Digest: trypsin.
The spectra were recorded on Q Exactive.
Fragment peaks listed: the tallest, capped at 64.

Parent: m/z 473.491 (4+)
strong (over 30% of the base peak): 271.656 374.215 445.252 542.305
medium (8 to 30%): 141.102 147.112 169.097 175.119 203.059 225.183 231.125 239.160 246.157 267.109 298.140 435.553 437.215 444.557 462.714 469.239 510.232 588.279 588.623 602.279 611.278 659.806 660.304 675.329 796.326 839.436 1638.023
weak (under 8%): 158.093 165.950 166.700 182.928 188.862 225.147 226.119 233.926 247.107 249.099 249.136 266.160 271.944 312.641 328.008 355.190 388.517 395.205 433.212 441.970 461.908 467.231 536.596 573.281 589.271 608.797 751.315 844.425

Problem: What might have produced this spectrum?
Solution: KHEDGGGDKKPAEPAGAAR, probability 99%

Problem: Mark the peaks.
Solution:
141.10,int. PA-CO
158.09,y1-NH3
169.10,int. PA
175.12,y1
226.12,int. PAG
246.16,y2
247.11,b4-NH3^2
249.10,int. HE-H2O
249.14,b2-NH3
266.16,b2
267.11,int. HE
271.66,y6^2
298.14,int. PAE
312.64,b6^2
374.22,y4
395.21,b3
445.25,y5
462.71,b9^2
469.24,parent-NH3^4
510.23,b4
542.31,y6
675.33,b13^2
796.33,b8
839.44,y9

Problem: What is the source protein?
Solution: Sperm-associated antigen 1 (SPAG1, Q07617, Homo sapiens), residues 357 to 375.

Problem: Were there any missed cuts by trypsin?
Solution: The missed-cleavage count is 2, with no cut after K1 and K9.